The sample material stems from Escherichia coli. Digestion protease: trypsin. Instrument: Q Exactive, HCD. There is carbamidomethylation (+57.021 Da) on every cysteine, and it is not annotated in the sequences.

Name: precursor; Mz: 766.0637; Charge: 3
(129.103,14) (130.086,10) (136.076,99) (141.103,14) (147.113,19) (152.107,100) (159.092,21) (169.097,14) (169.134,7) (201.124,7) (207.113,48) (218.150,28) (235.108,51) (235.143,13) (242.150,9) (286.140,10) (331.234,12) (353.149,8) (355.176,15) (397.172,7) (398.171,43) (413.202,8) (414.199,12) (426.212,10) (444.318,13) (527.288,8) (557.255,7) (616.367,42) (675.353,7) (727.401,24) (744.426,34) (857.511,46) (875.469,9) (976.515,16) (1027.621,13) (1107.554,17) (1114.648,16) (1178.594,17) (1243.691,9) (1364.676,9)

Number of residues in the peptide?
Peptide length = 21 residues.

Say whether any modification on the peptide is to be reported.
Yes. On the peptide: crotonylation on K9.

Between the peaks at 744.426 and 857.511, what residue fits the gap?
It works out to 113.085, which fits leucine or isoleucine (L/I) (residue mass 113.084).

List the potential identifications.
AYYVGTDSK[Crotonyl]ESGIIQGDLIAK
ID confidence: confident
Other candidates: none in contention

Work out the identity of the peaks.
y1 (147.113) | y2 (218.150) | y3 (331.234) | y4 (444.318) | y6 (616.367) | y7 (744.426) | y8 (857.511) | y10 (1027.621) | y11 (1114.648) | y12 (1243.691) | b2 (235.108) | b3 (398.171) | y1-H2O (129.103) | y1-NH3 (130.086) | y2-NH3 (201.124) | y7-NH3 (727.401) | a2 (207.113) | internal IQ (242.150) | internal GDL (286.140) | internal SK[Crotonyl]E (413.202) | internal IQGD (414.199) | immonium Y (136.076)

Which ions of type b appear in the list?
b2 and b3.

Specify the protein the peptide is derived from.
D-galactose/methyl-galactoside binding periplasmic protein MglB (mglB, P0AEE5), residues 128 to 148.

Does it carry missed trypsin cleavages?
None were missed.

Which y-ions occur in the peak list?
y1, y2, y3, y4, y6, y7, y8, y10, y11 and y12.